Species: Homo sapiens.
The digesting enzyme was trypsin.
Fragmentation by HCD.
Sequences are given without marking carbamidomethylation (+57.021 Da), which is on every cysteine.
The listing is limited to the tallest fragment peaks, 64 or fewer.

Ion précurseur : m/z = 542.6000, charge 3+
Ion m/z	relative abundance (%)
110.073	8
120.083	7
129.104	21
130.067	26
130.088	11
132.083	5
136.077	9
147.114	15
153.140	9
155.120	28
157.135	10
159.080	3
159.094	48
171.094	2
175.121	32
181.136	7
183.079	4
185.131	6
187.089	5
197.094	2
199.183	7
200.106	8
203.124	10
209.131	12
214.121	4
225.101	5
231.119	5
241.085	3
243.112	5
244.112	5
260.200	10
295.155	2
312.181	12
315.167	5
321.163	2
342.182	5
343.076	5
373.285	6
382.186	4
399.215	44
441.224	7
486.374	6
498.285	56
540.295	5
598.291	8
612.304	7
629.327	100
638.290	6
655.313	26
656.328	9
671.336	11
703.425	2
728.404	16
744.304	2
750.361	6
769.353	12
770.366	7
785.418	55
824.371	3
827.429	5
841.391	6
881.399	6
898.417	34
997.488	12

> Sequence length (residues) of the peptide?
Residues: 14.

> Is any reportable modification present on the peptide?
Yes, this peptide has acetylation on the N-terminus.

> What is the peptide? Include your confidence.
(ac)-LAQENGWGVMVSHR [90%]

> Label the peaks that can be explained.
110.073 = imm. H, 159.094 = imm. W, 175.121 = y1, 200.106 = AQ internal, 203.124 = VM-CO internal, 209.131 = b2-H2O, 225.101 = SH internal, 231.119 = VM internal, 244.112 = GW internal, 295.155 = y2-NH3, 312.181 = y2, 315.167 = y5++, 382.186 = y3-NH3, 399.215 = y3, 498.285 = y4, 598.291 = b5, 612.304 = y5-NH3, 629.327 = y5, 638.290 = b6-NH3, 655.313 = b6, 785.418 = y7, 824.371 = b7-NH3, 841.391 = b7, 898.417 = b8, 997.488 = b9

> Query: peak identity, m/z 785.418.
What appears at m/z 785.418 is y7, namely the last 7 residues (GVMVSHR), charge 1+.

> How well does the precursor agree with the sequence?
Calc. m/z 542.5999, error +0.1 ppm.

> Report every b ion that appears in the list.
b5, b6, b7, b8 and b9.